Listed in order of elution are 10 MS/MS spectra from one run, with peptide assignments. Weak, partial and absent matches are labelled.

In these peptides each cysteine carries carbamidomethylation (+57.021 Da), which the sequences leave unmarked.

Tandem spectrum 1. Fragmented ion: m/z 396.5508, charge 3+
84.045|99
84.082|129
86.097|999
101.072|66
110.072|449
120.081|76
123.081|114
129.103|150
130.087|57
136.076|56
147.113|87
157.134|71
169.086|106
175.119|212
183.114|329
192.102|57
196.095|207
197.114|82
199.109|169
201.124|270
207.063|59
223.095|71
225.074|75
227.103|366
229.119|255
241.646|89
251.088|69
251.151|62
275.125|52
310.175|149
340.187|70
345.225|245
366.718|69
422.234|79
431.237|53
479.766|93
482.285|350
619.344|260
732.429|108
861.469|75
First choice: LDPEIHHGLR as its M+1 isotope (99%)
Theoretical neutral mass: 1185.6255 Da; Precursor neutral mass: 1186.631 Da (M+1 peak)
Fragment matches:
mz,ion
175.119,y1 +R
345.225,y3 +GL
482.285,y4 +H
241.646,y4 2+
619.344,y5 +H
310.175,y5 2+
732.429,y6 +I
366.718,y6 2+
861.469,y7 +E
431.237,y7 2+
479.766,y8 2+ +P
229.119,b2 +LD
422.234,y7-H2O 2+
201.124,a2
199.109,internal PE-CO
227.103,internal PE
251.151,internal IH
275.125,internal HH
340.187,internal PEI
84.045,imm E-H2O
86.097,imm L/I
110.072,imm H

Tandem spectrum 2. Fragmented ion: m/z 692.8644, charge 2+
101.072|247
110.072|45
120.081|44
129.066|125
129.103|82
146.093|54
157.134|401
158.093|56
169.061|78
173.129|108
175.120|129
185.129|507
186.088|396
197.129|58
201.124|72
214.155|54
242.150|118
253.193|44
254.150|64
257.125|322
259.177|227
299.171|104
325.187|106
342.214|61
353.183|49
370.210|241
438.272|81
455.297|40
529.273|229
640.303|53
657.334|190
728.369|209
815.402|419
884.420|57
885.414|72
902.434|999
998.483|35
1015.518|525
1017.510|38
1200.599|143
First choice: LAGQLSSAQGD(-18.01)LSR (75%) or LAGQLSSAQGDLS(-18.01)R (10%) or something unlisted (15%)
Same sequence; the site is what is uncertain.
Precursor neutral mass: 1383.714 Da
Fragment matches (top candidate):
mz,ion
175.120,y1 +R
529.273,y5
657.334,y6 +Q
728.369,y7 +A
815.402,y8 +S
902.434,y9 +S
1015.518,y10 +L
1200.599,y12 +GQ
185.129,b2 +LA
242.150,b3 +G
370.210,b4 +Q
158.093,y1-NH3
640.303,y6-NH3
884.420,y9-H2O
885.414,y9-NH3
998.483,y10-NH3
353.183,b4-NH3
157.134,a2
214.155,a3
342.214,a4
129.066,internal AG
173.129,internal LS-CO
186.088,internal GQ
201.124,internal LS
257.125,internal AGQ
299.171,internal GQL
101.072,imm Q

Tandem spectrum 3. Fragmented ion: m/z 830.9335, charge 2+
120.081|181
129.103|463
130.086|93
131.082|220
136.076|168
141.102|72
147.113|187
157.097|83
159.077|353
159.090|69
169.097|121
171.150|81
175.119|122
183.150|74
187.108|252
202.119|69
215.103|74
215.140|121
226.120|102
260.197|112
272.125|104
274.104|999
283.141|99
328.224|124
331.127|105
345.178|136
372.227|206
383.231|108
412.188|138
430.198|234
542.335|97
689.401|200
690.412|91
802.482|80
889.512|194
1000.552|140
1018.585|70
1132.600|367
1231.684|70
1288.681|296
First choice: SADVGVDQSLFD(-18.01)GKLK (85%) or something unlisted (15%)
Theoretical neutral mass: 1659.8468 Da; Precursor neutral mass: 1659.852 Da
Fragment matches:
mz,ion
147.113,y1 +K
260.197,y2 +L
542.335,y5 +D(-18.01)GK
689.401,y6 +F
802.482,y7 +L
889.512,y8 +S
1132.600,y10 +DQ
1231.684,y11 +V
1288.681,y12 +G
159.077,b2 +SA
274.104,b3 +D
430.198,b5 +VG
129.103,y1-H2O
130.086,y1-NH3
1000.552,y9-NH3
412.188,b5-H2O
131.082,a2
157.097,internal VG
187.108,internal DV-CO
215.103,internal DV
272.125,internal DVG
283.141,internal D(-18.01)GK
331.127,internal DQS
120.081,imm F

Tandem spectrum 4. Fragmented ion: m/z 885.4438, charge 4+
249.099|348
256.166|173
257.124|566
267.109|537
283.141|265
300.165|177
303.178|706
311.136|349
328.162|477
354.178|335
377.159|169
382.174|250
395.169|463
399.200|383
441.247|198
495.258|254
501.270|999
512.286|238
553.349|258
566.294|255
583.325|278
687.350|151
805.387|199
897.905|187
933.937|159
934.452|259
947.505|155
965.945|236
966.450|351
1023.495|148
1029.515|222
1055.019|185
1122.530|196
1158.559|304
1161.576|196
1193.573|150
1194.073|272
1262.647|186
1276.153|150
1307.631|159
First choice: AANAALALTEGGLAAAEIHGYAD(-18.01)TRPVM(+15.99)ANTTDAGR (30%) or AANAALALTEGGLAAAEIHGYADT(-18.01)RPVM(+15.99)ANTTDAGR (5%) or something unlisted (65%)
Same sequence; the site is what is uncertain.
Precursor neutral mass: 3537.746 Da
Fragment matches (top candidate):
mz,ion
303.178,y3 +AGR
805.387,y8
965.945,y18 2+
1122.530,y21 2+ +AEI
1193.573,y23 2+ +AA
257.124,b3 +AAN
328.162,b4 +A
399.200,b5 +A
512.286,b6 +L
583.325,b7 +A
1161.576,y23-CH4SO 2+
311.136,b4-NH3
382.174,b5-NH3
495.258,b6-NH3
566.294,b7-NH3
1023.495,b12-NH3
300.165,a4
256.166,internal AAL
966.450,y18 2+ M+1
1194.073,y23 2+ M+1

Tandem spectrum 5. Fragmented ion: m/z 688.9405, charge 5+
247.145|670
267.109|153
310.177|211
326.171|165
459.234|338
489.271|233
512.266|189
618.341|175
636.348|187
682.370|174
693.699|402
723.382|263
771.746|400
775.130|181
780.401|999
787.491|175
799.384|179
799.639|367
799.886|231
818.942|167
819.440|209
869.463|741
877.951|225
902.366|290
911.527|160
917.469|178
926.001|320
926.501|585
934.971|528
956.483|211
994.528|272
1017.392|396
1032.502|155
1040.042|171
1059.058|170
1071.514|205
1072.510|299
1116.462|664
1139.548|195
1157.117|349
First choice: FVVN(+0.98)GERWEEDPLNLERVPNEHGSFNSLR (85%) or something unlisted (15%)
Theoretical neutral mass: 3439.6545 Da; Precursor neutral mass: 3439.666 Da
Fragment matches:
mz,ion
636.348,y5
723.382,y6 +S
780.401,y7 +G
917.469,y8 +H
459.234,y8 2+
877.951,y15 2+
934.971,y16 2+ +N
1040.042,y18 2+ +PL
693.699,y18 3+
1032.502,y26 3+
247.145,b2 +FV
618.341,y5-H2O
326.171,internal DPL

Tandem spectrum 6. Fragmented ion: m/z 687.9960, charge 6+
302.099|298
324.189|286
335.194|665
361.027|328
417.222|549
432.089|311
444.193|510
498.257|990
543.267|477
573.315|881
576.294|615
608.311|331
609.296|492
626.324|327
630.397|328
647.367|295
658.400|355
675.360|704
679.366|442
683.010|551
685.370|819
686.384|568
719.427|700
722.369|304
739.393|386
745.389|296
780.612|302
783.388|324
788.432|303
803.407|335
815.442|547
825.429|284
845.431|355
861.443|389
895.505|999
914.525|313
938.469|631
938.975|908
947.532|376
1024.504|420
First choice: AGRQYVIFGNHSLFGHFDWANTGYSHDGVM(+15.99)LQYSTK as its M+3 isotope (65%) or AGRQYVIFGN(+0.98)HSLFGHFDWANTGYSHDGVM(+15.99)LQYSTK as its M+2 isotope (15%) or AGRQYVIFGNHSLFGHFDWAN(+0.98)TGYSHDGVM(+15.99)LQYSTK as its M+2 isotope (5%) or something unlisted (15%)
A deamidated peptide is hard to tell from a heavier isotope of the unmodified one.
Precursor neutral mass: 4121.932 Da (M+3 peak)
Fragment matches (top candidate):
mz,ion
335.194,y3 +STK
498.257,y4 +Y
626.324,y5 +Q
739.393,y6 +L
576.294,b5
675.360,b6 +V
788.432,b7 +I
722.369,b13 2+
683.010,b18 3+
608.311,y5-H2O
609.296,y5-NH3
1024.504,y9-H2O
647.367,a6

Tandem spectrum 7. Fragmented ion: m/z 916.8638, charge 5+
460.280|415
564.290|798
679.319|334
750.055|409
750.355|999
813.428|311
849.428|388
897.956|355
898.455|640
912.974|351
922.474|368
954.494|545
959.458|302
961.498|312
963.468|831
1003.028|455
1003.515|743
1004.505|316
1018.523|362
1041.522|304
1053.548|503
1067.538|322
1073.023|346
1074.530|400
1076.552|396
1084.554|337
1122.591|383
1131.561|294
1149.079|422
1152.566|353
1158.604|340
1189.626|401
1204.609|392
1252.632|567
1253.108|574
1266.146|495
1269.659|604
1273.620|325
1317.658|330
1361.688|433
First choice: LAQAEEQFREAIAIDEAYSEAHTYLGQILASQNRWDEAIK as its M+2 isotope (60%) or something unlisted (40%)
Precursor neutral mass: 4579.283 Da (M+2 peak)
Fragment matches:
mz,ion
460.280,y4
1317.658,y11
1003.028,y17 2+
1053.548,y18 2+ +T
898.455,y23 3+
1273.620,b11
912.974,y16-NH3 2+
1149.079,y20-NH3 2+

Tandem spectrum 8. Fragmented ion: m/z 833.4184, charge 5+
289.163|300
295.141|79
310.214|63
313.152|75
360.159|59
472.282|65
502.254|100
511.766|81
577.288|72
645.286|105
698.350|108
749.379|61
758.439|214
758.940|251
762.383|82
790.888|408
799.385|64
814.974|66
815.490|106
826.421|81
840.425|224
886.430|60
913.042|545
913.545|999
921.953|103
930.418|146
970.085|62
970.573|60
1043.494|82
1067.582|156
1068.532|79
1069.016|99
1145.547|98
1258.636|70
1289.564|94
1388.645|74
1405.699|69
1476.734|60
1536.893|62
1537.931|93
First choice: RYGTFFHLMLEQGVYLAPSQFEAAFLSTAHTSADIDK as its M+1 isotope (85%) or something unlisted (15%)
Theoretical neutral mass: 4161.0306 Da; Precursor neutral mass: 4162.056 Da (M+1 peak)
Fragment matches:
mz,ion
749.379,y7
886.430,y8 +H
1145.547,y11 +STA
1258.636,y12 +L
1405.699,y13 +F
1476.734,y14 +A
1068.532,y20 2+
511.766,b8 2+
577.288,b9 2+ +M
698.350,b11 2+ +LE
762.383,b12 2+ +Q
790.888,b13 2+ +G
840.425,b14 2+ +V
921.953,b15 2+ +Y
295.141,internal PSQ-H2O
313.152,internal PSQ

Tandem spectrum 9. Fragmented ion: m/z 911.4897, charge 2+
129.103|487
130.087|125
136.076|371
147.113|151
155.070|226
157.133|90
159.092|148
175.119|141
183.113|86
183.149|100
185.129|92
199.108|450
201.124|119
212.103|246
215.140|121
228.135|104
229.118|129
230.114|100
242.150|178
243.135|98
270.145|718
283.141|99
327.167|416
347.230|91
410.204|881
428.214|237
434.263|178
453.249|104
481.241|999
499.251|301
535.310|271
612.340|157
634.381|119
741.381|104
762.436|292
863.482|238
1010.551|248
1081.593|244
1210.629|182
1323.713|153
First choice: (+27.99)-VAAGTALEAFTGAVTSSLK (90%)
Theoretical neutral mass: 1820.9520 Da; Precursor neutral mass: 1820.965 Da
Fragment matches:
mz,ion
147.113,y1 +K
347.230,y3 +SL
434.263,y4 +S
535.310,y5 +T
634.381,y6 +V
762.436,y8 +GA
863.482,y9 +T
1010.551,y10 +F
1081.593,y11 +A
1210.629,y12 +E
1323.713,y13 +L
199.108,b2 +(+27.99)-VA
270.145,b3 +A
327.167,b4 +G
428.214,b5 +T
499.251,b6 +A
612.340,b7 +L
741.381,b8 +E
129.103,y1-H2O
130.087,y1-NH3
410.204,b5-H2O
481.241,b6-H2O
242.150,a3
157.133,internal AL-CO
183.113,internal VT-H2O
185.129,internal AL
201.124,internal VT
212.103,internal AGT-H2O
215.140,internal LE-CO
228.135,internal GAV
230.114,internal AGT
243.135,internal LE

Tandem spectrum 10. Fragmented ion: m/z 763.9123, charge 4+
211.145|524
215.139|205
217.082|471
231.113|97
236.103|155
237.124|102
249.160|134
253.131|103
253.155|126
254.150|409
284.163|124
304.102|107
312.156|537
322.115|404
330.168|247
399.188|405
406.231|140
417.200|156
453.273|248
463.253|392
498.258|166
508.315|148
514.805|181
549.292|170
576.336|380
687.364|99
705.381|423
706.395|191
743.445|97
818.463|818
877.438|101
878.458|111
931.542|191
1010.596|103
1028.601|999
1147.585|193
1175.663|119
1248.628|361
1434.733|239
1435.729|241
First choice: DTISVTGNVLRDYLTDLFPILEIGTSAK as its M+1 isotope (25%) or DTISVTGN(+0.98)VLRDYLTDLFPILEIGTSAK (15%) or something unlisted (60%)
Precursor neutral mass: 3051.620 Da (M+1 peak)
Fragment matches (top candidate):
mz,ion
406.231,y4
463.253,y5 +G
576.336,y6 +I
705.381,y7 +E
818.463,y8 +L
931.542,y9 +I
1028.601,y10 +P
514.805,y10 2+
1175.663,y11 +F
217.082,b2 +DT
330.168,b3 +I
417.200,b4 +S
1434.733,b13
687.364,y7-H2O
1010.596,y10-H2O
312.156,b3-H2O
399.188,b4-H2O
498.258,b5-H2O
211.145,internal PI
215.139,internal TI
453.273,internal PILE
1435.729,b13 M+1

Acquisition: Derived from Nitrospira moscoviensis. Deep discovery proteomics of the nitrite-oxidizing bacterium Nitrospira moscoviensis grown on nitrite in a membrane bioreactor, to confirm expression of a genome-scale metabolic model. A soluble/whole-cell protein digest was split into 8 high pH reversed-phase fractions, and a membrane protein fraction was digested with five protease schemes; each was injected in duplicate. Proteins were subjected to digestion with trypsin. The peptides were measured on Q Exactive.